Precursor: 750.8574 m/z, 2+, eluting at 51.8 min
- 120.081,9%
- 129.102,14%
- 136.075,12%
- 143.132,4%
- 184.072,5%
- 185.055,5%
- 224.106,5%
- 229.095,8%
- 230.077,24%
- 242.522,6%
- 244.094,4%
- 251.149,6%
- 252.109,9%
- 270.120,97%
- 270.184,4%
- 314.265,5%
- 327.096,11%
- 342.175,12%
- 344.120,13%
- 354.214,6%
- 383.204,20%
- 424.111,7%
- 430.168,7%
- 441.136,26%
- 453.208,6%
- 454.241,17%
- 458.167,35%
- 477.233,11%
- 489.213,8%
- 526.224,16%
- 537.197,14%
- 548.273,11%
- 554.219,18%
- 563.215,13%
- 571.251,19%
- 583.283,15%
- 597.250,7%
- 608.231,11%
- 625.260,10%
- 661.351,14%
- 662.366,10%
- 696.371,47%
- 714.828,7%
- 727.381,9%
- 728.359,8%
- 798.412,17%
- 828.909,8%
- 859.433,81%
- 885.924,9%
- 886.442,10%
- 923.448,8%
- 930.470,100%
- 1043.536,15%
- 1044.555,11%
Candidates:
* NDNNLAYLEAIHN [very strong]
Mods: none
Molecular formula: C64H97N19O23
Share of listed intensity explained: 68%
Cleavages seen: 10 of 12
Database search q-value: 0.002
Source protein: AP-2 complex subunit sigma (AP2S1, P53680)
Position in protein: 74-86
Order not shown by the fragments: N1-D2, H12-N13
Annotated peaks:
| m/z | ion |
|---|---|
| 136.075 | immonium Y |
| 229.095 | internal-NN |
| 230.077 | b(2) |
| 251.149 | internal-IH |
| 252.109 | y(2)-H2O |
| 270.120 | y(2) |
| 327.096 | b(3)-NH3 |
| 342.175 | internal-NNL |
| 344.120 | b(3) |
| 383.204 | y(3) |
| 430.168 | a(4) |
| 441.136 | b(4)-NH3 |
| 454.241 | y(4) |
| 458.167 | b(4) |
| 477.233 | internal-AYLE |
| 554.219 | b(5)-NH3 |
| 571.251 | b(5) |
| 583.283 | y(5) |
| 625.260 | b(6)-NH3 |
| 696.371 | y(6) |
| 859.433 | y(7) |
| 930.470 | y(8) |

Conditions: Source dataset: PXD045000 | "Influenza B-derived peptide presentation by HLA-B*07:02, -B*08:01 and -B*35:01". Material from Homo sapiens was analysed. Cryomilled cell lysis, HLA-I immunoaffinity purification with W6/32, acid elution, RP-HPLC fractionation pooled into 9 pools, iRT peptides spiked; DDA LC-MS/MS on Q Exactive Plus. Sample conditions: strain: C1R.B*07:02; material: B-lymphoblastoid cells; genotype: transfected with HLA-B*07:02; treatment: uninfected; extract: HLA class I peptides immunopurified with W6/32 antibody; fraction: pool 8. The peptides were analyzed without enzymatic digestion.